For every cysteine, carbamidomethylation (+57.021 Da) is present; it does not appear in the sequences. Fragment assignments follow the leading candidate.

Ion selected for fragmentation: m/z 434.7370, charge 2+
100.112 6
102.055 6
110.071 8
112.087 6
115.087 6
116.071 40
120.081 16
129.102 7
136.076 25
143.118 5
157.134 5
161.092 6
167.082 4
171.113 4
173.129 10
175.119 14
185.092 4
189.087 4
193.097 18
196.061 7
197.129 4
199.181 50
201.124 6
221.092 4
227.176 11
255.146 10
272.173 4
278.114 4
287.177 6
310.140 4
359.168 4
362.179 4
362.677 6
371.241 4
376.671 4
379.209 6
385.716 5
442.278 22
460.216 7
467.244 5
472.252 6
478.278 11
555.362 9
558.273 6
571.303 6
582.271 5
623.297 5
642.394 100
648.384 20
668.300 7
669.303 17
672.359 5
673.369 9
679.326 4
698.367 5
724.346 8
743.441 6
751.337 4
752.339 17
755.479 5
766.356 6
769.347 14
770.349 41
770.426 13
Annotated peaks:
175.119 y1 +R
379.209 y3 +FG
478.278 y4 +V
648.384 y6 +GL
221.092 b2 +GY
278.114 b3 +G
362.179 y3-NH3
472.252 b5-H2O
193.097 a2
112.087 imm(R-NH3)
120.081 imm(F)
136.076 imm(Y)
Suggested sequence: GYGLVFGR
P(correct): 95%
Molecular formula: C41H61N11O10
Theoretical neutral mass: 867.4603 Da
Intensity explained: 19%
Cleavages seen: 5 of 7
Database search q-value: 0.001
Residues the ladder does not order: G1-Y2, F6-G7

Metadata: The peptides result from digestion with trypsin. MS/MS on Orbitrap Exploris 480, fragmentation by HCD.